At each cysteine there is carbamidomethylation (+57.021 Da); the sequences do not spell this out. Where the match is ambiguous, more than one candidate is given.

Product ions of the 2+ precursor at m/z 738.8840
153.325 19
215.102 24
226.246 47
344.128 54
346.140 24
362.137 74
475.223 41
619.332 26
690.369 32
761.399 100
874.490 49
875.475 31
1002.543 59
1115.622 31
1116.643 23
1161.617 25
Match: [Formyl]-SVM[Oxidation]LQIAATELEK [moderate]; S[Formyl]VM[Oxidation]LQIAATELEK [very low]
Organism: Homo sapiens
Precursor neutral mass: 1475.753 Da
Fragment matches, taking the likeliest candidate: b2 (215.102), b3-H2O (344.128), b3 (362.137), b4 (475.223), y5 (619.332), y6 (690.369), y7 (761.399), y8 (874.490), y9 (1002.543), y10 (1115.622)

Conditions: Sample: Homo sapiens. Sample conditions: strain: HUVEC; material: endothelial cell lysate; extract: EZH2 immunoprecipitate. The proteins underwent trypsin digestion. Instrument = Orbitrap Exploris 240; fragmentation = HCD.